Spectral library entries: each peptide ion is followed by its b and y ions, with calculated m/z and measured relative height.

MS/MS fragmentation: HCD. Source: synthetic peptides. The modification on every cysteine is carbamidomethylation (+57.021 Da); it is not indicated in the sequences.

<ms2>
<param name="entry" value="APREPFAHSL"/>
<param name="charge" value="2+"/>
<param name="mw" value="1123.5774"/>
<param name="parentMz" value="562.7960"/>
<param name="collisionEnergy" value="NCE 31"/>
<mass_to_charge>110.071 132.102 219.134 325.198 349.685 356.193 385.203 427.230 453.733 454.241 497.249 527.277 671.351 698.362 769.399 906.458</mass_to_charge>
<ab>54 3 7 2 2 14 3 2 39 21 39 2 3 17 100 9</ab>
<assignment>"immonium H" "y1" "y2" "b3" "b6++" "y3" "b7++" "y4" "b8++" "b4" "b9++" "y9++" "y6" "b6" "b7" "b8"</assignment>
</ms2>

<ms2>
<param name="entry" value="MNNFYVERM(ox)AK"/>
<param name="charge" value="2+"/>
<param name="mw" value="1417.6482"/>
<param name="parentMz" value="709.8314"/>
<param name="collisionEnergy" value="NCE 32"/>
<mass_to_charge>147.113 218.150 246.091 360.134 365.185 456.734 507.202 521.286 527.742 530.268 587.290 644.311 650.329 670.265 749.397 769.334 912.461 1054.477 1059.529 1173.572 1201.513 1272.550 1287.615</mass_to_charge>
<ab>22 9 100 68 8 5 21 21 1 12 27 26 31 4 45 2 65 5 25 19 2 2 6</ab>
<assignment>"y1" "y2" "b2" "b3" "y3" "y7++" "b4" "y4" "b8++" "y8++" "y9++" "y10++" "y5" "b5" "y6" "b6" "y7" "b8" "y8" "y9" "b9" "b10" "y10"</assignment>
</ms2>

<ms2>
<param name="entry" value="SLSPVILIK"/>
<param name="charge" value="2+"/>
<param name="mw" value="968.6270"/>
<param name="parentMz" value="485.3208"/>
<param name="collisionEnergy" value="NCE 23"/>
<mass_to_charge>147.113 201.123 260.197 288.155 341.747 373.281 385.263 486.365 585.433 682.486 769.518 882.602</mass_to_charge>
<ab>5 44 1 17 14 3 30 2 4 47 100 1</ab>
<assignment>"y1" "b2" "y2" "b3" "y6++" "y3" "y7++" "y4" "y5" "y6" "y7" "y8"</assignment>
</ms2>

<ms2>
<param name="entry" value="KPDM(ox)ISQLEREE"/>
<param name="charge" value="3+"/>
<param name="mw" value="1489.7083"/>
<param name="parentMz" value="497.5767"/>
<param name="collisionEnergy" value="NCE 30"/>
<mass_to_charge>148.060 217.106 226.155 244.612 281.627 338.169 341.182 344.670 402.198 408.700 433.204 445.714 488.217 562.247 601.301 607.814 672.335 675.331 688.333 803.389 816.392 890.421 929.476</mass_to_charge>
<ab>79 1 4 9 1 10 5 28 3 5 21 2 43 86 41 4 9 100 17 34 27 8 2</ab>
<assignment>"y1" "y3++" "b2" "b4++" "y4++" "y5++" "b3" "b6++" "y6++" "b7++" "y3" "y7++" "b4" "y4" "b5" "b10++" "b11++" "y5" "b6" "y6" "b7" "y7" "b8"</assignment>
</ms2>

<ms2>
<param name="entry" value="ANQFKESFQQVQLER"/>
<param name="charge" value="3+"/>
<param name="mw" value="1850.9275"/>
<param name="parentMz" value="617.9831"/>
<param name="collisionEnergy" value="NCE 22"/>
<mass_to_charge>175.119 186.087 273.156 304.162 314.146 322.690 386.719 403.196 417.246 450.749 461.214 476.730 540.759 545.304 567.799 589.309 604.788 632.320 644.373 654.323 696.367 718.352 769.902 772.431 774.894 805.384 833.931 839.415 890.952 900.490 952.452 1080.511 1134.590 1208.569 1263.633 1307.638</mass_to_charge>
<ab>12 31 7 15 21 11 9 2 30 14 10 6 27 100 1 4 45 2 64 14 13 7 31 47 2 8 27 1 1 9 10 7 1 4 1 1</ab>
<assignment>"y1" "b2" "y4++" "y2" "b3" "y5++" "y6++" "b7++" "y3" "y7++" "b4" "b8++" "b9++" "y4" "y9++" "b5" "b10++" "y10++" "y5" "b11++" "y11++" "b6" "y12++" "y6" "b13++" "b7" "y13++" "b14++" "y14++" "y7" "b8" "b9" "y9" "b10" "y10" "b11"</assignment>
</ms2>

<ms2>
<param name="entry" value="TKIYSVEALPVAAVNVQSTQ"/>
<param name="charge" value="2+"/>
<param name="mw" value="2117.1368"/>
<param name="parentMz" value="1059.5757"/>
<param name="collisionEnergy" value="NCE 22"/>
<mass_to_charge>147.076 230.150 248.124 335.156 343.234 463.215 506.297 562.283 593.329 676.326 692.398 721.916 775.394 778.938 821.440 828.472 846.432 892.477 892.501 917.469 936.017 986.541 1005.562 1016.537 1102.614 1113.590 1201.683 1226.674 1272.720 1297.711 1343.757 1426.754 1442.825 1525.822 1556.868 1612.854 1655.937 1783.995</mass_to_charge>
<ab>2 2 3 4 1 12 4 3 2 11 7 1 6 3 6 5 8 17 17 9 5 6 100 1 1 84 9 8 8 2 6 3 8 1 1 1 3 1</ab>
<assignment>"y1" "b2" "y2" "y3" "b3" "y4" "b4" "y5" "b5" "y6" "b6" "b14++" "y7" "b15++" "b7" "b16++" "y8" "b8" "b17++" "y9" "b18++" "b19++" "b9" "y10" "b10" "y11" "b11" "y12" "b12" "y13" "b13" "y14" "b14" "y15" "b15" "y16" "b16" "b17"</assignment>
</ms2>

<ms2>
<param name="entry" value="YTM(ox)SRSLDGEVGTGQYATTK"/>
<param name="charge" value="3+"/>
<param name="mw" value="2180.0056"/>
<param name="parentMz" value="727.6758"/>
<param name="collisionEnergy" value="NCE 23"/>
<mass_to_charge>147.113 248.160 265.118 349.208 420.245 428.205 463.733 485.719 513.267 514.229 578.751 583.309 628.285 656.796 707.319 711.367 735.830 768.389 799.859 855.403 869.436 881.391 885.437 926.458 958.955 967.433 970.430 1009.478 1025.526 1027.451 1156.494 1211.590 1255.562 1312.584</mass_to_charge>
<ab>2 5 5 10 6 2 11 9 23 3 64 11 47 23 17 9 2 40 3 5 25 5 4 100 14 2 8 6 16 2 38 5 11 2</ab>
<assignment>"y1" "y2" "b2" "y3" "y4" "b7++" "y9++" "b8++" "y10++" "b9++" "b10++" "y5" "b11++" "b12++" "b13++" "y6" "b14++" "y7" "b15++" "b7" "y8" "b16++" "y17++" "y9" "y18++" "b18++" "b8" "y19++" "y10" "b9" "b10" "y12" "b11" "b12"</assignment>
</ms2>

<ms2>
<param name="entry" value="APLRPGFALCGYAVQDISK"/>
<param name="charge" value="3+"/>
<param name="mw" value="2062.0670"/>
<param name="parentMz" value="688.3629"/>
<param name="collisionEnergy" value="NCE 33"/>
<mass_to_charge>147.113 169.097 234.145 345.195 347.229 370.216 405.735 438.282 542.292 590.314 687.853 689.383 739.425 760.420 810.462 923.546 947.996 980.505 1083.577 1140.535</mass_to_charge>
<ab>27 10 30 6 15 18 31 25 12 45 58 68 38 76 100 68 15 72 9 53</ab>
<assignment>"y1" "b2" "y2" "y6++" "y3" "b7++" "b8++" "b4" "b10++" "y5" "b13++" "y6" "b7" "y7" "b8" "b9" "y17++" "y9" "b10" "y10"</assignment>
</ms2>

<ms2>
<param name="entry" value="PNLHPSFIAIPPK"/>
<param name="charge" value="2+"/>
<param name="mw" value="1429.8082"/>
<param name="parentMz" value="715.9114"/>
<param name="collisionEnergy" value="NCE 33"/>
<mass_to_charge>147.113 212.103 244.166 325.187 341.218 397.203 453.745 454.302 462.246 489.264 553.821 559.299 667.385 793.399 872.524 906.483 969.577 977.520 1090.604 1106.636</mass_to_charge>
<ab>7 13 28 11 100 1 3 3 18 4 2 1 1 5 1 5 10 22 20 2</ab>
<assignment>"y1" "b2" "y2" "b3" "y3" "b7++" "b8++" "y4" "b4" "b9++" "y10++" "b5" "y12++" "b7" "y8" "b8" "y9" "b9" "b10" "y10"</assignment>
</ms2>

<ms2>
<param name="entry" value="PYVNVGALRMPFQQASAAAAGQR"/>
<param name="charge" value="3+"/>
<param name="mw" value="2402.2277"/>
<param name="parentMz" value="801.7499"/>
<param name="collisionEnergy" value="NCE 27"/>
<mass_to_charge>175.119 261.123 360.192 474.235 573.303 573.310 644.347 673.358 717.351 731.379 737.387 795.402 801.417 802.417 814.446 836.935 851.944 880.451 887.462 915.970 915.973 930.475 965.507 987.007 1022.525 1022.529 1058.534 1072.063 1153.595</mass_to_charge>
<ab>2 12 5 4 6 6 2 1 1 4 2 8 100 7 3 2 4 3 4 35 35 2 7 2 23 23 2 18 5</ab>
<assignment>"y1" "b2" "b3" "b4" "b5" "y6" "y7" "b12++" "y14++" "y8" "b13++" "y15++" "b14++" "y9" "b8" "b15++" "y16++" "b16++" "y17++" "b17++" "y18++" "y10" "y19++" "b19++" "b20++" "y20++" "y11" "y21++" "y22++"</assignment>
</ms2>

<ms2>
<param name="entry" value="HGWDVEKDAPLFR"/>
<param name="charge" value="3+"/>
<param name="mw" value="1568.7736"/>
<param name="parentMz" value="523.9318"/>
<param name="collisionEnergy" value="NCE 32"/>
<mass_to_charge>175.119 195.088 248.601 266.666 298.135 302.184 322.187 362.656 381.167 423.745 426.704 435.271 484.217 488.267 496.194 519.736 532.324 537.801 568.262 595.262 603.361 624.804 688.354 698.338 716.865 718.388 724.305 846.483 852.400 967.427 975.526 1038.464 1074.594 1189.621</mass_to_charge>
<ab>13 26 1 23 1 2 6 1 11 22 2 9 38 4 56 23 100 13 5 41 78 1 6 1 25 92 42 19 3 1 8 2 1 1</ab>
<assignment>"y1" "b2" "b4++" "y4++" "b5++" "y5++" "y2" "b6++" "b3" "y7++" "b7++" "y3" "b8++" "y8++" "b4" "b9++" "y4" "y9++" "b10++" "b5" "y5" "b11++" "y11++" "b12++" "y12++" "y6" "b6" "y7" "b7" "b8" "y8" "b9" "y9" "y10"</assignment>
</ms2>